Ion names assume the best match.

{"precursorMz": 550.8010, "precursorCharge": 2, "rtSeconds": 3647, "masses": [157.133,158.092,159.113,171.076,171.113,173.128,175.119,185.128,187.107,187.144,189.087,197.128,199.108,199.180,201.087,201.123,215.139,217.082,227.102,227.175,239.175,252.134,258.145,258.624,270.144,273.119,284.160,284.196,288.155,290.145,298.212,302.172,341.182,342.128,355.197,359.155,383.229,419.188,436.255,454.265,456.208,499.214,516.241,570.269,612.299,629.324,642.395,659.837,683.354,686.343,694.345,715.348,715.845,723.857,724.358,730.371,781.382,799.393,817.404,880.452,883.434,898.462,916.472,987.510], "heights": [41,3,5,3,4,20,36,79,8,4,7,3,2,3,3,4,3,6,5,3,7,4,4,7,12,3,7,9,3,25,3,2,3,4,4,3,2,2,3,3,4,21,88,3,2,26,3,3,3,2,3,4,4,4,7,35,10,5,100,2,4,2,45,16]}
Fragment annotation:
m/z 817.404: y7
m/z 516.241: y4
m/z 185.128: b2
m/z 916.472: y8
m/z 157.133: a2
m/z 175.119: y1
m/z 730.371: y6
m/z 629.324: y5
m/z 290.145: y2
m/z 499.214: y4-17
m/z 987.510: y9
m/z 270.144: internal VST-18
m/z 284.196: b3
m/z 187.107: internal VS
m/z 189.087: internal ST
m/z 284.160: internal STL-18
m/z 159.113: internal VS-28
m/z 799.393: y7-18
m/z 227.102: internal PE
m/z 342.128: internal PED
m/z 258.145: internal AVS
m/z 171.113: internal AV
m/z 187.144: internal TL-28
m/z 273.119: y2-17
m/z 197.128: internal TL-18
m/z 454.265: b5-18
m/z 171.076: internal ST-18
m/z 158.092: y1-17
m/z 215.139: internal TL
m/z 288.155: internal VST
m/z 419.188: y3
m/z 302.172: internal STL
m/z 199.108: internal PE-28
m/z 898.462: y8-18
m/z 612.299: y5-17
Peptide candidates:
* LAVSTLPEDR - secure
Molecular formula: C47H81N13O17
Theoretical neutral mass: 1099.5873 Da
Matched intensity: 82%
Protein: 3-oxoacyl-[acyl-carrier-protein] synthase 1 (fabB, Q5LKE1)
Taxon: Ruegeria pomeroyi
Stretches of unproven order: none

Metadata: Organisms in this study: Alteromonas macleodii and Ruegeria pomeroyi DSS-3. Cleaved with trypsin. Mass spectrometer used: Orbitrap Fusion.